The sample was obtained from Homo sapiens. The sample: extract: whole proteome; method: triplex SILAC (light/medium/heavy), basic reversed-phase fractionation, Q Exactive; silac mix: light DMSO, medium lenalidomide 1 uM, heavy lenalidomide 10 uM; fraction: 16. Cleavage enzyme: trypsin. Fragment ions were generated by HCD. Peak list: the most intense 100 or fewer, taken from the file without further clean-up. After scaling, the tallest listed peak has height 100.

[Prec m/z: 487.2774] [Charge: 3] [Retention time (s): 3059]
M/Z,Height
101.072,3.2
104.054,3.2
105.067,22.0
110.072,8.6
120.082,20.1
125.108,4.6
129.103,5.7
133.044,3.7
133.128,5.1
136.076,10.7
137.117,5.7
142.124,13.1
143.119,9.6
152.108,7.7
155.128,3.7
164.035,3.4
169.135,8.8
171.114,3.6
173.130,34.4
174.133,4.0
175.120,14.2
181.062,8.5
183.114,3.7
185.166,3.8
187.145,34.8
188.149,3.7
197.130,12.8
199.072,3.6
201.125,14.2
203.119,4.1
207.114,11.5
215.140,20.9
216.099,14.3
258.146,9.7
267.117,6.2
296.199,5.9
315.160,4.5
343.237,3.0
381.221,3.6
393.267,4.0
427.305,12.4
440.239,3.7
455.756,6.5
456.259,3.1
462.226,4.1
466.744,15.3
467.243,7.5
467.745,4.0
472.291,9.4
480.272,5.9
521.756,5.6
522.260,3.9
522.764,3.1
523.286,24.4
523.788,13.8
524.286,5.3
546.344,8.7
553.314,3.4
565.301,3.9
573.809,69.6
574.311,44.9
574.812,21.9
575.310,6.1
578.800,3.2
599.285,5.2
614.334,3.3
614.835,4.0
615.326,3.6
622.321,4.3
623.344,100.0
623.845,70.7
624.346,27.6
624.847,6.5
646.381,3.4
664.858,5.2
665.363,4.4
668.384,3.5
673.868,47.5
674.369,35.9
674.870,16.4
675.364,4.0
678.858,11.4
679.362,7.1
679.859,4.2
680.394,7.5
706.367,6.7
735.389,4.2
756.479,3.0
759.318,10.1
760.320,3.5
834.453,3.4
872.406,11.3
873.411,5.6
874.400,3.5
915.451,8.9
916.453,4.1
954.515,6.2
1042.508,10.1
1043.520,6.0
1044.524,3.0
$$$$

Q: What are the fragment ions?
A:
- y_1 +R, 175.120
- y_4 +PSI, 472.291
- y_8 2+, 466.744
- y_9 2+ +L, 523.286
- y_10 2+ +T, 573.809
- y_11 2+ +V, 623.344
- y_12 2+ +T, 673.868
- b_2 +LT, 215.140
- y_6-NH3, 668.384
- y_8-NH3, 915.451
- y_10-NH3 2+, 565.301
- y_11-H2O 2+, 614.334
- y_11-NH3 2+, 614.835
- y_12-H2O 2+, 664.858
- b_2-H2O, 197.130
- b_3-H2O, 296.199
- a_2, 187.145
- int. TV-CO, 173.130
- int. TV-H2O, 183.114
- int. TV, 201.125
- immonium C(cam), 133.044
- int. TV-CO isotope, 174.133
- a_2 isotope, 188.149
- y_8 2+ isotope, 467.243
- y_8 2+ 2nd isotope, 467.745
- y_9 2+ isotope, 523.788
- y_9 2+ 2nd isotope, 524.286
- y_10 2+ isotope, 574.311
- y_10 2+ 2nd isotope, 574.812
- y_10 2+ 3rd isotope, 575.310
- y_11 2+ isotope, 623.845
- y_11 2+ 2nd isotope, 624.346
- y_11 2+ 3rd isotope, 624.847
- y_12-H2O 2+ isotope, 665.363
- y_12 2+ isotope, 674.369
- y_12 2+ 2nd isotope, 674.870
- y_8-NH3 isotope, 916.453

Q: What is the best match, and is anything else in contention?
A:
1. LTVTLSC(cam)GRPSIR (confidence 0.99)

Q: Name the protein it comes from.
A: MAD2L1-binding protein (MAD2L1BP, Q15013), residues 241 to 253.

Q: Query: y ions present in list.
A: y1, y4, y8, y9, y10, y11 and y12.

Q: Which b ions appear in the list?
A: b2.

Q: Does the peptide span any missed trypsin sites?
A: There are none.